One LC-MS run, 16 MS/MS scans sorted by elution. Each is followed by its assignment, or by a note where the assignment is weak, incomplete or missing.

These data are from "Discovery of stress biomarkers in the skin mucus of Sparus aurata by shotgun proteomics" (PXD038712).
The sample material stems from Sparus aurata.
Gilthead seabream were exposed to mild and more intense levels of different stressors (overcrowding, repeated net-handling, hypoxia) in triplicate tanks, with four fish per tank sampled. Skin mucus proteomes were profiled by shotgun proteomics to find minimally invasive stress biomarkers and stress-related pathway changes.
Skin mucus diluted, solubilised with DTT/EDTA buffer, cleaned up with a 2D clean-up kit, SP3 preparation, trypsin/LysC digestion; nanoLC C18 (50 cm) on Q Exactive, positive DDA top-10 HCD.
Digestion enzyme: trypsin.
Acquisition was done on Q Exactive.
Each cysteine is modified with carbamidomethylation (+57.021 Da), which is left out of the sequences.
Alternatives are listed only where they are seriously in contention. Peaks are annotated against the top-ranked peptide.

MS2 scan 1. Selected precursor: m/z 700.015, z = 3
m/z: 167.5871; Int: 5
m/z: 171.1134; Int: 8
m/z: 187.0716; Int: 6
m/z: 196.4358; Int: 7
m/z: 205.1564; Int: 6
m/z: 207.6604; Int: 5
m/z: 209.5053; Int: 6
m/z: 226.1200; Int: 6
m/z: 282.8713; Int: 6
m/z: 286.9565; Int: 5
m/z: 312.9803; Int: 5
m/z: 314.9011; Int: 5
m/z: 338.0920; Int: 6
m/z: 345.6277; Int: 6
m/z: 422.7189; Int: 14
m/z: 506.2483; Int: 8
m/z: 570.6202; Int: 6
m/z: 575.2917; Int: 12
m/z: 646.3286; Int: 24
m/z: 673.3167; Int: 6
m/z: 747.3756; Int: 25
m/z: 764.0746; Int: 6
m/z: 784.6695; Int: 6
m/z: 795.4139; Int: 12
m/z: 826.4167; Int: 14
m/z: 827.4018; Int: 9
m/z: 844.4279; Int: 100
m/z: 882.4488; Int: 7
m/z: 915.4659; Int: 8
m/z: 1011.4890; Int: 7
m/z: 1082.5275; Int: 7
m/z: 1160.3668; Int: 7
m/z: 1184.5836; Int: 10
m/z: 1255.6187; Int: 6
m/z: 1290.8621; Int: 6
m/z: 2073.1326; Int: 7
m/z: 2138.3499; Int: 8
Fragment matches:
| m/z | ion |
|---|---|
| 226.1200 | int. GPA |
| 422.7189 | y9++ |
| 506.2483 | b10++ |
| 575.2917 | y6 |
| 646.3286 | y7 |
| 747.3756 | y8 |
| 795.4139 | b8 |
| 826.4167 | y9-H2O |
| 827.4018 | y9-NH3 |
| 844.4279 | y9 |
| 882.4488 | b9 |
| 915.4659 | y10 |
| 1011.4890 | b10 |
| 1082.5275 | b11 |
Proposed peptides:
- KGPAAQQNSEATAPTAGGASQR 90%
Calculated monoisotopic mass: 2097.0199 Da; Protein: Proline rich coiled-coil 2C (PRRC2C, A0A671UYW5)

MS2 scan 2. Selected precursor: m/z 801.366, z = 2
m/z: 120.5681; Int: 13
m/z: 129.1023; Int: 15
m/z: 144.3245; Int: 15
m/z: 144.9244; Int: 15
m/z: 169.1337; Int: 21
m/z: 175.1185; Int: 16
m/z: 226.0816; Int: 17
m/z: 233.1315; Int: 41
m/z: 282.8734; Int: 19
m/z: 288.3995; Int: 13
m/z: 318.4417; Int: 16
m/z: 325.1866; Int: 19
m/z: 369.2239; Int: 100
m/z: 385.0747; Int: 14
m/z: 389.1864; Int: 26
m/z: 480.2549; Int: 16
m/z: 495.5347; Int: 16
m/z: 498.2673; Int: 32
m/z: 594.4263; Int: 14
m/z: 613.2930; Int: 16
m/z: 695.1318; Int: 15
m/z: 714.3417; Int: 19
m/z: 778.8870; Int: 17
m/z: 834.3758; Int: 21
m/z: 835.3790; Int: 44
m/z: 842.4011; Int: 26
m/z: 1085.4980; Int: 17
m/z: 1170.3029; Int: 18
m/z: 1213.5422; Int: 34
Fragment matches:
| m/z | ion |
|---|---|
| 175.1185 | y1 |
| 233.1315 | a2 |
| 325.1866 | b3-CH4SO |
| 369.2239 | y3 |
| 389.1864 | b3 |
| 480.2549 | y4-H2O |
| 498.2673 | y4 |
| 613.2930 | y5 |
| 714.3417 | y6 |
| 842.4011 | y7 |
| 1213.5422 | y10 |
Proposed peptides:
- M(+15.99)LQENQQTDEPPR 99%
Calculated monoisotopic mass: 1600.7151 Da; Protein: PDZ and LIM domain 1 (elfin) (PDLIM1, A0A671XU00)

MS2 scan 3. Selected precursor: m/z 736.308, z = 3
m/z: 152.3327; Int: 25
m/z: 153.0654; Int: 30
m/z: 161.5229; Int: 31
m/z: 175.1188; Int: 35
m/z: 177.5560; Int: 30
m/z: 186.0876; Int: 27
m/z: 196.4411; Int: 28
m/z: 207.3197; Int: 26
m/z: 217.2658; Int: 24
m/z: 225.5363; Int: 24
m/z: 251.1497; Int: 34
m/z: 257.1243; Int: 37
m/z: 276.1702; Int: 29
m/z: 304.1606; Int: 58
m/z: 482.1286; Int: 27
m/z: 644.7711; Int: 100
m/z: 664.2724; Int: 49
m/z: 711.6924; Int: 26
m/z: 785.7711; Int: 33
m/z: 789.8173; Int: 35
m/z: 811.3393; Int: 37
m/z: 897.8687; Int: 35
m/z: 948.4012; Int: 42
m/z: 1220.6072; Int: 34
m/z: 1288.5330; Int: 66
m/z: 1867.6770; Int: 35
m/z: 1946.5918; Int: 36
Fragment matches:
| m/z | ion |
|---|---|
| 175.1188 | y1 |
| 186.0876 | int. AGG |
| 257.1243 | int. AAGG |
| 304.1606 | y2 |
| 644.7711 | y10++ |
| 664.2724 | y5 |
| 811.3393 | y6 |
| 948.4012 | y7 |
| 1288.5330 | y10 |
Proposed peptides:
- AAAGGSSGASSDPENHFACEER 90%
Calculated monoisotopic mass: 2205.8981 Da; Protein: Ubiquitin carboxyl-terminal hydrolase 47 (USP47, A0A671XKR2)

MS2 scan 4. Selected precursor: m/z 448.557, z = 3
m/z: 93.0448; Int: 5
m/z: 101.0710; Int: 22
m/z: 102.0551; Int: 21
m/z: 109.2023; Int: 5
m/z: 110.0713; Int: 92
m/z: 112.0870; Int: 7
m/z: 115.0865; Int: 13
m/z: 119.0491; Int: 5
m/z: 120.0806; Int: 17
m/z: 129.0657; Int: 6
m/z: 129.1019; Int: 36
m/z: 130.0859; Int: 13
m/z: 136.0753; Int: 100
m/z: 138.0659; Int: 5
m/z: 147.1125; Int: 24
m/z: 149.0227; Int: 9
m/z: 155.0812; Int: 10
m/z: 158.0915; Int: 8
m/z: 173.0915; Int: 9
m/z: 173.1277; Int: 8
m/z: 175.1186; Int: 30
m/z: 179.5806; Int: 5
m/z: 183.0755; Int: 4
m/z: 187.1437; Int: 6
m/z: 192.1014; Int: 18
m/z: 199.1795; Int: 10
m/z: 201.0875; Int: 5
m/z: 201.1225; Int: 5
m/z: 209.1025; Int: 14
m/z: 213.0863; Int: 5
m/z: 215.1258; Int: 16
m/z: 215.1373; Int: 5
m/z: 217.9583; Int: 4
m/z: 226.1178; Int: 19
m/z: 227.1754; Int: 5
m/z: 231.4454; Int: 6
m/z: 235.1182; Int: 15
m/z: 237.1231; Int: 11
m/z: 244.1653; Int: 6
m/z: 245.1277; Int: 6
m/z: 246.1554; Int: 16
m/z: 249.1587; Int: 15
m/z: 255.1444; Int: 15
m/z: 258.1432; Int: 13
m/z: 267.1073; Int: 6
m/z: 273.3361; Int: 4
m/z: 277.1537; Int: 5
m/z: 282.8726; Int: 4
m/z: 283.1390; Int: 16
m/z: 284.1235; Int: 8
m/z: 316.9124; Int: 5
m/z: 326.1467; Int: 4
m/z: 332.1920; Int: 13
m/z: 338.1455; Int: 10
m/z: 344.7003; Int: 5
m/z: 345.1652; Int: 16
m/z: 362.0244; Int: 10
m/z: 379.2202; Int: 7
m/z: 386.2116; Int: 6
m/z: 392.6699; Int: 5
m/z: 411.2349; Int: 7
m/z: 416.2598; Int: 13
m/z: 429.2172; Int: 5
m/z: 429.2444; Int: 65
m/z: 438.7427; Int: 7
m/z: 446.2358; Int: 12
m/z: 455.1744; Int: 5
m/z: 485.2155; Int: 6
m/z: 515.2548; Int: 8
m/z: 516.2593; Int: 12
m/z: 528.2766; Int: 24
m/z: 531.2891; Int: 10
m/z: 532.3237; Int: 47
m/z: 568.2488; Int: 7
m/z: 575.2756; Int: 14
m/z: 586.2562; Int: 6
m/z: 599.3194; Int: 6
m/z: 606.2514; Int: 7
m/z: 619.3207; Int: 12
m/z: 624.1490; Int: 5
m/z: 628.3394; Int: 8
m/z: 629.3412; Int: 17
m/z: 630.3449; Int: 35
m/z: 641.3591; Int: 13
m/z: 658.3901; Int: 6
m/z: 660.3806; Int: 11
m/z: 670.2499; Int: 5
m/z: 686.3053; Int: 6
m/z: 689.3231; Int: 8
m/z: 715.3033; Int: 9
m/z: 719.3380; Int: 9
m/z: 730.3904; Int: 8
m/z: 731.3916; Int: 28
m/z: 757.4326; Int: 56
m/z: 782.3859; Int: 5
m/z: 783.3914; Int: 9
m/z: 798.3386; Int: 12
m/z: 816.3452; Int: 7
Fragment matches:
| m/z | ion |
|---|---|
| 101.0710 | immonium Q |
| 102.0551 | immonium E |
| 110.0713 | immonium H |
| 120.0806 | immonium F |
| 129.1019 | y1-H2O |
| 130.0859 | y1-NH3 |
| 147.1125 | y1 |
| 209.1025 | b2 |
| 215.1258 | y4++ |
| 258.1432 | y2-NH3 |
| 283.1390 | int. PGQ |
| 332.1920 | y3 |
| 338.1455 | b3 |
| 411.2349 | y4-H2O |
| 429.2444 | y4 |
| 485.2155 | b4 |
| 568.2488 | b5-H2O |
| 586.2562 | b5 |
| 715.3033 | b6 |
| 798.3386 | b7-H2O |
| 816.3452 | b7 |
Proposed peptides:
- AHEFTETVPGQK 99%
Calculated monoisotopic mass: 1342.6517 Da; Protein: Translation initiation factor eIF2B subunit gamma (EIF2B3, A0A671X990)

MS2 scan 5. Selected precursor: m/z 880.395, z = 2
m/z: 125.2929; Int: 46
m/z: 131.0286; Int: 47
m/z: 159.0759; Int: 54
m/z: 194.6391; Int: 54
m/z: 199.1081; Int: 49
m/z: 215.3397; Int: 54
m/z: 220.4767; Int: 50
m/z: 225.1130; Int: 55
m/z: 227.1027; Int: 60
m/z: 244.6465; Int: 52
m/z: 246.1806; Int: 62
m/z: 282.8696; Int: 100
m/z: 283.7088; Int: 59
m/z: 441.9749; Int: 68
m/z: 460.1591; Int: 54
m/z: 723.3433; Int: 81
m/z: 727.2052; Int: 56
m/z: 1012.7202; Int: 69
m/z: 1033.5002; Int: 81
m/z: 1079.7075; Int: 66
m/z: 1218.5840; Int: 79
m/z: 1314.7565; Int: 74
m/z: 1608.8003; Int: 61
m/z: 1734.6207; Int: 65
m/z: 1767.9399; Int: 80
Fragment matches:
| m/z | ion |
|---|---|
| 159.0759 | a2 |
| 246.1806 | y2 |
| 1033.5002 | y9 |
| 1218.5840 | y11 |
Proposed peptides:
- DAEPEGQAEDQNMVVK 60%

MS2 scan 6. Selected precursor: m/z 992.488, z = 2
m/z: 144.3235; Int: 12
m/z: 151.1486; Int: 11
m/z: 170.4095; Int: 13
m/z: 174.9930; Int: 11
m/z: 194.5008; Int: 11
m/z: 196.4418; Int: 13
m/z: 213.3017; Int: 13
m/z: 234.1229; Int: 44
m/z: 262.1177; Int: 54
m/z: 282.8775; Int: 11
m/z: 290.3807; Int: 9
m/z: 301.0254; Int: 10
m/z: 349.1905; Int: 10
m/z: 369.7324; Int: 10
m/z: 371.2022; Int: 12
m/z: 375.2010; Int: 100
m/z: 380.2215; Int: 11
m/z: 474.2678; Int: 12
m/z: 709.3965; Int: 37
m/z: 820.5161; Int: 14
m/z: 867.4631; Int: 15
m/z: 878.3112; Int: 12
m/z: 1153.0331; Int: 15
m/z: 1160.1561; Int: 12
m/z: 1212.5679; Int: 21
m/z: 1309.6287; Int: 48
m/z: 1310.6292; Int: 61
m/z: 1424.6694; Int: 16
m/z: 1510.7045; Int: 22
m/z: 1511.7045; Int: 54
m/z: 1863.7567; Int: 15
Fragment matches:
| m/z | ion |
|---|---|
| 234.1229 | a2 |
| 262.1177 | b2 |
| 371.2022 | y3 |
| 375.2010 | b3 |
| 474.2678 | b4 |
| 709.3965 | y6 |
| 867.4631 | y8 |
| 1212.5679 | y11 |
| 1309.6287 | y12 |
| 1310.6292 | y12 M+1 |
| 1510.7045 | y14 |
Proposed peptides:
- NFLVSNPNCASAPQLHSK 90%
Calculated monoisotopic mass: 1982.9632 Da; Protein: Periplakin (PPL, A0A671V0I1)

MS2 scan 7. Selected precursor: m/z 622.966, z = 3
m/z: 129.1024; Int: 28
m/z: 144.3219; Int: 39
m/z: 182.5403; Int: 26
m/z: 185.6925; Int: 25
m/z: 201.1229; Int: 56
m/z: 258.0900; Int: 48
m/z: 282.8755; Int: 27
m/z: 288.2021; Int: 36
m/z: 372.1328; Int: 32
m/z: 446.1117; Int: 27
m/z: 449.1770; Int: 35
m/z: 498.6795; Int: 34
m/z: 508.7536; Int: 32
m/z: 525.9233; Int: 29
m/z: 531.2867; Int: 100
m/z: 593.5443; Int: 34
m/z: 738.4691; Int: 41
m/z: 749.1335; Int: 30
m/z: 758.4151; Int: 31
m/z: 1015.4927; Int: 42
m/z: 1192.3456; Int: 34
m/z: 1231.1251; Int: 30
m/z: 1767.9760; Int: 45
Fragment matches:
| m/z | ion |
|---|---|
| 288.2021 | y2 |
| 531.2867 | y4 |
Proposed peptides:
- KSDDSNAADIGVYQDIR 60%

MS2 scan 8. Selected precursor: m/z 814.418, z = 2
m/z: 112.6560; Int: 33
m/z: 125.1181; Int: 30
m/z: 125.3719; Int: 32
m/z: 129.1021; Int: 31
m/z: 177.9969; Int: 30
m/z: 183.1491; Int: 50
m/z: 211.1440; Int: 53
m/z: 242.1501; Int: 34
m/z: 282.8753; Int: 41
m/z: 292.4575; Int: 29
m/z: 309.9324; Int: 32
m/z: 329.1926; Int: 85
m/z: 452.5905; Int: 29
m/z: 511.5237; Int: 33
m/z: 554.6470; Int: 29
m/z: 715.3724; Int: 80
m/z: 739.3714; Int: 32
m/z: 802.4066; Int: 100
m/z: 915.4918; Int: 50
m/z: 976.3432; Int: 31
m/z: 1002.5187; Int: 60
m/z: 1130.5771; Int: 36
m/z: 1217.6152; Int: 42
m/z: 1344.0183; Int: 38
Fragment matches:
| m/z | ion |
|---|---|
| 715.3724 | y7 |
| 802.4066 | y8 |
| 915.4918 | y9 |
| 1002.5187 | y10 |
| 1130.5771 | y11 |
| 1217.6152 | y12 |
Proposed peptides:
- AEPLSQSLSPVEGASR 90%
Calculated monoisotopic mass: 1626.8213 Da; Protein: Septin 9a (SEPTIN9, A0A671XAH9)

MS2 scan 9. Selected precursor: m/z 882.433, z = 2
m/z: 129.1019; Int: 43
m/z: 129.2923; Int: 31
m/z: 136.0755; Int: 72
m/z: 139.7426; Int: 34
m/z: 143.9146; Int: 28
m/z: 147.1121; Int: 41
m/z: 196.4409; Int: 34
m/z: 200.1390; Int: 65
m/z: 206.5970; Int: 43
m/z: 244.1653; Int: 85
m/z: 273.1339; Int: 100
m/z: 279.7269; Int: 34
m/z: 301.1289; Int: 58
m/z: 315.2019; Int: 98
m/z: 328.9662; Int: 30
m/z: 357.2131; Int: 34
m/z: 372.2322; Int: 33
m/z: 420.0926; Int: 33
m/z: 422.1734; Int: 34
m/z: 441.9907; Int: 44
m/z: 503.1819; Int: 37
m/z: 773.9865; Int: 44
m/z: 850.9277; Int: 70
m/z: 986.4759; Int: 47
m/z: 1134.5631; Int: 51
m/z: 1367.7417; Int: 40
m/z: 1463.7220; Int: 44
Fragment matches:
| m/z | ion |
|---|---|
| 129.1019 | y1-H2O |
| 136.0755 | immonium Y |
| 147.1121 | y1 |
| 200.1390 | y2-H2O |
| 273.1339 | a2 |
| 301.1289 | b2 |
| 315.2019 | y3 |
| 986.4759 | b8-H2O |
| 1134.5631 | y11 |
| 1463.7220 | y14 |
Proposed peptides:
- HYTLDFNLSTAADPAK 90%
Calculated monoisotopic mass: 1762.8526 Da; Protein: Spermine synthase (SMS, A0A671TST9)

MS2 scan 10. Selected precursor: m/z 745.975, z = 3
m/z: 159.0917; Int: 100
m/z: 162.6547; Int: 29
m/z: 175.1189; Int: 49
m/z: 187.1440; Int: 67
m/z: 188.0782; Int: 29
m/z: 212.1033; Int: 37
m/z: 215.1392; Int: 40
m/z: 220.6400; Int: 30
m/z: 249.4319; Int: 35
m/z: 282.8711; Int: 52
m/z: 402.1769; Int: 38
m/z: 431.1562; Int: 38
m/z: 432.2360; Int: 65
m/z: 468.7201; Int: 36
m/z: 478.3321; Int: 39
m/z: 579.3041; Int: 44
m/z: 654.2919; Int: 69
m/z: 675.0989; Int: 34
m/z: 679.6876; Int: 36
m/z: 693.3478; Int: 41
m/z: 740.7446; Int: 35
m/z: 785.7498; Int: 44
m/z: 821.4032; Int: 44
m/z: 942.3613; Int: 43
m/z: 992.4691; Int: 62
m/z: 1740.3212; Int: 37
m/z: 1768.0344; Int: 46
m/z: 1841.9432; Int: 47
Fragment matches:
| m/z | ion |
|---|---|
| 159.0917 | immonium W |
| 175.1189 | y1 |
| 431.1562 | int. DWE |
| 432.2360 | y3 |
| 579.3041 | y4 |
| 693.3478 | y5 |
| 821.4032 | y6 |
| 992.4691 | y8 |
Proposed peptides:
- AGDWECPNPGCGNQNFAWR 90%
Calculated monoisotopic mass: 2234.9011 Da; Protein: EWS RNA-binding protein 1b (ewsr1b, A0A671V4D0)

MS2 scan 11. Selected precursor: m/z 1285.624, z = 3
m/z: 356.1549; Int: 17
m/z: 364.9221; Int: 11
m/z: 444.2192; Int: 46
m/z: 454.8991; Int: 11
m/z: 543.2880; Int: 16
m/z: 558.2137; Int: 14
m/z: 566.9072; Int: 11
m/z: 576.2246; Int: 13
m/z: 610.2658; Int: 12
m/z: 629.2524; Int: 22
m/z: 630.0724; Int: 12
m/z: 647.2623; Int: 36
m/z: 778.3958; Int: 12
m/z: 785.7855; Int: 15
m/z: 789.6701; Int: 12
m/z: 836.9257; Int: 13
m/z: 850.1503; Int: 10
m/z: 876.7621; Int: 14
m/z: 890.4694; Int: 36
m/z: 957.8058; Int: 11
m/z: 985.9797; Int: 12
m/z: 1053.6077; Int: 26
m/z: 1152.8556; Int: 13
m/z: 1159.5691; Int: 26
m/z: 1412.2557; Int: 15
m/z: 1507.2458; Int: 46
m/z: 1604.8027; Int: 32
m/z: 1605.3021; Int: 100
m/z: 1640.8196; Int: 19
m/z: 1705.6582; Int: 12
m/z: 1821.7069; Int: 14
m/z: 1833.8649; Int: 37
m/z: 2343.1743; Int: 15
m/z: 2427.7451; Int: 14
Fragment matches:
| m/z | ion |
|---|---|
| 444.2192 | y4 |
| 543.2880 | y5 |
| 558.2137 | b7-H2O |
| 576.2246 | b7 |
| 629.2524 | b8-H2O |
| 647.2623 | b8 |
| 890.4694 | y8 |
| 985.9797 | y18++ |
| 1159.5691 | y11 |
| 1604.8027 | y32++ |
| 1605.3021 | y32++ M+1 |
| 1833.8649 | y17 |
Proposed peptides:
- SDTSGGAAPVGGASGQLVVTATHPYTGQQPGDLSFVPGDR 60%

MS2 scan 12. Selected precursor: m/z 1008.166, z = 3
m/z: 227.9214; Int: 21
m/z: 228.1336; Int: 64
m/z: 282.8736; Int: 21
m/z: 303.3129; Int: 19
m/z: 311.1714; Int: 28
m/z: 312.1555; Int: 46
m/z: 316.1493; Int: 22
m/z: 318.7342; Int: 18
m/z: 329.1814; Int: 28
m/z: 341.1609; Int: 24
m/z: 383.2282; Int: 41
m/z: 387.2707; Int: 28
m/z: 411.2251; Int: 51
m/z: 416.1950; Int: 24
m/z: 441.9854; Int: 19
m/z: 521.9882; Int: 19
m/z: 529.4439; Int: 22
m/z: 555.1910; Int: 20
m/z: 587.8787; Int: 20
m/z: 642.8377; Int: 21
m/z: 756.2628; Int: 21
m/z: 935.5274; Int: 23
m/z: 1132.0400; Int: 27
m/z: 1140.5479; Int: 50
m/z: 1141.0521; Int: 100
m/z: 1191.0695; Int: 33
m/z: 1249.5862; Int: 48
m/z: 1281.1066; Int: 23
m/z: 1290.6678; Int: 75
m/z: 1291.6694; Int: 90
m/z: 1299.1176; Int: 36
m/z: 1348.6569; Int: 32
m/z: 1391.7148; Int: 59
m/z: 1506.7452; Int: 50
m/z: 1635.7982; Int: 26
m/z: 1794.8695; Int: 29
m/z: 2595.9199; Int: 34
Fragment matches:
| m/z | ion |
|---|---|
| 228.1336 | b2 |
| 311.1714 | b3-H2O |
| 312.1555 | b3-NH3 |
| 316.1493 | int. VDT |
| 329.1814 | b3 |
| 341.1609 | int. PGW |
| 387.2707 | y3 |
| 411.2251 | b4-NH3 |
| 935.5274 | y7 |
| 1132.0400 | y19-NH3++ |
| 1140.5479 | y19++ |
| 1141.0521 | y19++ M+1 |
| 1191.0695 | y20++ |
| 1290.6678 | y10 |
| 1291.6694 | y10 M+1 |
| 1391.7148 | y11 |
| 1506.7452 | y12 |
Proposed peptides:
- QVTVVDTPGWFSAQDTPEEYKQELVR 90%
Calculated monoisotopic mass: 3021.4720 Da; Protein: GTPase IMAP family member 9-like (gimap4, A0A671VU10)

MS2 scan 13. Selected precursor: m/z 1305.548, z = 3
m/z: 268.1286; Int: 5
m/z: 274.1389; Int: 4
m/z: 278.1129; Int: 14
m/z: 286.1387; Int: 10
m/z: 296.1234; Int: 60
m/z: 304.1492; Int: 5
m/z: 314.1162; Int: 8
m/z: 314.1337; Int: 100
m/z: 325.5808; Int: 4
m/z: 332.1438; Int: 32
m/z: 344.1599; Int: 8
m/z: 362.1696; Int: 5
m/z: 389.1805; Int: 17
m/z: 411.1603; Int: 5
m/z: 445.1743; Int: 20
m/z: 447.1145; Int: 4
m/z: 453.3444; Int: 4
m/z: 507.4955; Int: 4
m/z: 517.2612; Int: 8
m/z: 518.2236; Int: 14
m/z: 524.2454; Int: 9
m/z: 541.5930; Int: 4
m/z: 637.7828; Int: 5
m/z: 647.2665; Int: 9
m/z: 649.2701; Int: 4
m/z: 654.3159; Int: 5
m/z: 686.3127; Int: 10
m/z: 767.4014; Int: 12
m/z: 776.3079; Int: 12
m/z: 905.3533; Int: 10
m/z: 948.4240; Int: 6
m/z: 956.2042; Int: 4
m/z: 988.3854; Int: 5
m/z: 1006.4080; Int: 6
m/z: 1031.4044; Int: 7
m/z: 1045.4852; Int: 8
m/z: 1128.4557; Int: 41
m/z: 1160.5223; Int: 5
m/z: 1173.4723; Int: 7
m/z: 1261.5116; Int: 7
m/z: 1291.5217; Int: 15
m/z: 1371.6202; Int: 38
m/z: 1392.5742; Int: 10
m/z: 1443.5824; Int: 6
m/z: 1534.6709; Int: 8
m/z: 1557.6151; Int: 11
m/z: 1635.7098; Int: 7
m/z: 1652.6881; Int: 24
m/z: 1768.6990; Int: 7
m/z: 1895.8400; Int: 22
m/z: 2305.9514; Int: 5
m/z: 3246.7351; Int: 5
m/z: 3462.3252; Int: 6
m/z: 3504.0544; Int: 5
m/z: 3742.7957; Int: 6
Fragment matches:
| m/z | ion |
|---|---|
| 274.1389 | int. TTA |
| 304.1492 | a3 |
| 314.1337 | b3-H2O |
| 332.1438 | b3 |
| 344.1599 | int. PYT-H2O |
| 362.1696 | int. PYT |
| 389.1805 | int. PYQ |
| 411.1603 | int. HTGD |
| 445.1743 | b4-H2O |
| 517.2612 | y5 |
| 518.2236 | int. PYQE |
| 637.7828 | y11++ |
| 647.2665 | int. PYQEE |
| 654.3159 | y6 |
| 686.3127 | y12++ |
| 767.4014 | y7 |
| 776.3079 | int. PYQEEE |
| 948.4240 | y16++ |
| 1045.4852 | y9 |
| 1160.5223 | y10 |
| 1371.6202 | y12 |
| 1534.6709 | y13 |
| 1635.7098 | y14 |
| 1895.8400 | y16 |
Proposed peptides:
- (+42.01)-STTMPYQEEEETTTAYDPYTYPNDYDLHTGDPK 90%
Calculated monoisotopic mass: 3913.6313 Da; Protein: Eukaryotic translation initiation factor 3 subunit L (EIF3L, A0A671XK34)

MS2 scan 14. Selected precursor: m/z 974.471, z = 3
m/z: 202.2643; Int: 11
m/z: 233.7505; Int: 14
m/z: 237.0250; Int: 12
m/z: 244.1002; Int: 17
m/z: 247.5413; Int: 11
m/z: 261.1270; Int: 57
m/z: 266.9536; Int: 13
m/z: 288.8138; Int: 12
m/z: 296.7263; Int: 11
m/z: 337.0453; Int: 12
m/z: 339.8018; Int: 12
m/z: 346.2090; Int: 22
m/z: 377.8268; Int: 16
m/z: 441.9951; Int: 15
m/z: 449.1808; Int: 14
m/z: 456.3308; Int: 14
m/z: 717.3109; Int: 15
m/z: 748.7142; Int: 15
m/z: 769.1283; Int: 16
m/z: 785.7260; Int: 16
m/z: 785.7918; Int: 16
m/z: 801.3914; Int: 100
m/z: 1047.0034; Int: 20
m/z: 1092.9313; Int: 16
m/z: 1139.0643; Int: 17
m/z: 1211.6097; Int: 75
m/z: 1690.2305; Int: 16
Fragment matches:
| m/z | ion |
|---|---|
| 261.1270 | b2 |
| 346.2090 | y4 |
| 801.3914 | y8 |
| 1211.6097 | y12 |
Proposed peptides:
- LM(+15.99)VDGNAIAVYQCMKPAEIPWGDAGAK 60%

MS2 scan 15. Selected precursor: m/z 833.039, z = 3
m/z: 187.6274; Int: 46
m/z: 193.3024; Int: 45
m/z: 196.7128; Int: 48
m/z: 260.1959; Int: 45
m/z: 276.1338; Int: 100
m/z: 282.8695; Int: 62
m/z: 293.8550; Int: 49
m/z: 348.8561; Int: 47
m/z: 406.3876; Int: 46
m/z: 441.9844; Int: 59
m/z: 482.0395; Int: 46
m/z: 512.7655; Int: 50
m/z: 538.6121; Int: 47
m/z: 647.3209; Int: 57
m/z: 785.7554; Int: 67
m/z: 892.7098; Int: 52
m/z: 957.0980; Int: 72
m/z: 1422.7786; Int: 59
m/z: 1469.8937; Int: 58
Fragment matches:
| m/z | ion |
|---|---|
| 260.1959 | y2 |
| 276.1338 | b2 |
| 647.3209 | y5 |
Proposed peptides:
- FQQDDAHIFCTMDQIEEEIK 60%

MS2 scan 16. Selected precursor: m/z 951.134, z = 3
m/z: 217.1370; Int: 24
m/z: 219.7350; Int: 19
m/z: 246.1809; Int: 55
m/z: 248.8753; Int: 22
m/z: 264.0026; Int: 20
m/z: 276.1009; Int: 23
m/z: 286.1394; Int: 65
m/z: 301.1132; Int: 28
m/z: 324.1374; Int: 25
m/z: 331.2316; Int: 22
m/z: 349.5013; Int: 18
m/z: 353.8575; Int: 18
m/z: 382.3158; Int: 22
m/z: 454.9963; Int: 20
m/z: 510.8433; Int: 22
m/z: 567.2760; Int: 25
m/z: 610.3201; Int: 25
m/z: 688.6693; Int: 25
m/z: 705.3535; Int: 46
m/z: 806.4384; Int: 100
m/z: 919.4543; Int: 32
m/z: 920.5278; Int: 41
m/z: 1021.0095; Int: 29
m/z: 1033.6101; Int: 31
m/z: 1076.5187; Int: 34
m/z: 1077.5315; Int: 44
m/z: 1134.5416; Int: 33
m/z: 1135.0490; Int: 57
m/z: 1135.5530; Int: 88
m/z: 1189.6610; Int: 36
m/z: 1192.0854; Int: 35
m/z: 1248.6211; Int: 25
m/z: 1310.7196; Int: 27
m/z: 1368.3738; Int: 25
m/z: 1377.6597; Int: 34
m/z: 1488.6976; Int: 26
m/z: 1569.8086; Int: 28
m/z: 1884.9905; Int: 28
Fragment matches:
| m/z | ion |
|---|---|
| 246.1809 | y2 |
| 286.1394 | b3 |
| 301.1132 | int. DAN |
| 567.2760 | b6-NH3 |
| 705.3535 | y6 |
| 919.4543 | y15-H2O++ |
| 1076.5187 | y9 |
| 1077.5315 | y18++ |
| 1134.5416 | y19++ |
| 1135.0490 | y19++ M+1 |
| 1135.5530 | y19++ M+2 |
Proposed peptides:
- VADANLNNLARPDTFYEELGSWEVK 90%
Calculated monoisotopic mass: 2850.3824 Da; Protein: Uncharacterized LOC115594137 (si:dkey-250d21.1, A0A671VPK0)